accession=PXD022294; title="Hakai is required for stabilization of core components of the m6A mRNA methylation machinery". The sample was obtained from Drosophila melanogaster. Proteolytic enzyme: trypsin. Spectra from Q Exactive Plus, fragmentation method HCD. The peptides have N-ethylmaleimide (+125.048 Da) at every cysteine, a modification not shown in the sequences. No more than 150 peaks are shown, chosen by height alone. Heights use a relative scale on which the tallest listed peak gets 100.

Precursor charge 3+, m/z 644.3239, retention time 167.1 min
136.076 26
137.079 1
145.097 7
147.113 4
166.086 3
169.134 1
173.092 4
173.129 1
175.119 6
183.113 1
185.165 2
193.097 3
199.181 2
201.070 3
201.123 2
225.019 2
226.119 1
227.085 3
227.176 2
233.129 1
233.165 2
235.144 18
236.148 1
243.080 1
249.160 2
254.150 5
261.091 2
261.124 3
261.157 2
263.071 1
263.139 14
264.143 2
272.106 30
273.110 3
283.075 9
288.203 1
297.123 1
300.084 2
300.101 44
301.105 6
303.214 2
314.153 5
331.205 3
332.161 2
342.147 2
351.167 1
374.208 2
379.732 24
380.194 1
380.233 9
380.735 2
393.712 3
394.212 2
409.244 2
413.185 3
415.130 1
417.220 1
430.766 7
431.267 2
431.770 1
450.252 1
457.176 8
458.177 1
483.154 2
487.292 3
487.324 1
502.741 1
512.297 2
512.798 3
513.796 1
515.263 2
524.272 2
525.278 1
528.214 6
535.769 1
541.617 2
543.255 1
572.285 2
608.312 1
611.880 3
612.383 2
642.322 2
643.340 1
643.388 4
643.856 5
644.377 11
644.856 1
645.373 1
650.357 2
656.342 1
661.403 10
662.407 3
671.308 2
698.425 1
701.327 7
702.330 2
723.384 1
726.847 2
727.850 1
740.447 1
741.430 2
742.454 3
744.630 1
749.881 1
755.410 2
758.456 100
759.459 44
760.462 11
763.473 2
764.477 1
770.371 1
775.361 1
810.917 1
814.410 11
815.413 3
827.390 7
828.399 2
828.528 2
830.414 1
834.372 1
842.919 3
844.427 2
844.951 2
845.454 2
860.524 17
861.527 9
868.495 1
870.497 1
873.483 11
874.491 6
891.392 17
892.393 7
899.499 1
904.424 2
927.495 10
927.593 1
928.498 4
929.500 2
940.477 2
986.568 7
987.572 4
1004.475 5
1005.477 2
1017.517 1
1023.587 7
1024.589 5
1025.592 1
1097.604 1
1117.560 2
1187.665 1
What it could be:
1. TAVYHEILLGYM[Oxidation]DYVK 0.99
Molecular formula: C90H135N19O26S
Error: -2.5 ppm
Matched intensity: 21%
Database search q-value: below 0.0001
Protein: histone acetyltransferase (nej, M9MS40)
Observed mass: 1929.950 Da
Peak assignments:
136.076 → immonium Y
891.392 → y7+
814.410 → b7+
927.495 → b8+
145.097 → a2+
701.327 → b6+
892.393 → y7+ M+1
827.390 → y7-CH4SO+
1004.475 → y8+
254.150 → b3-H2O+
173.092 → b2+
928.498 → b8+ M+1
147.113 → y1+
815.413 → b7+ M+1
828.399 → y7-CH4SO+ M+1
671.308 → y5+
929.500 → b8+ M+2
524.272 → y4+
940.477 → y8-CH4SO+
1117.560 → y9+
1005.477 → y8+ M+1
409.244 → y3+
483.154 → internal-GYM[Oxidation]D
572.285 → b5+
702.330 → b6+ M+1
834.372 → y6+
770.371 → y6-CH4SO+
1097.604 → b10+
899.499 → a8+
380.194 → internal-HEI
351.167 → b6++
830.414 → y13++
502.741 → y8++
137.079 → immonium Y M+1
543.255 → internal-YHEI
525.278 → y4+ M+1
Probably co-isolated: ACLDPPLYLR/2 at m/z 643.33, with y1+ 175.119, y2+ 288.203, b2+ 300.101, b3+ 413.185, b4+ 528.214, y5+ 661.403, y6+ 758.456, y7+ 873.483, y8+ 986.568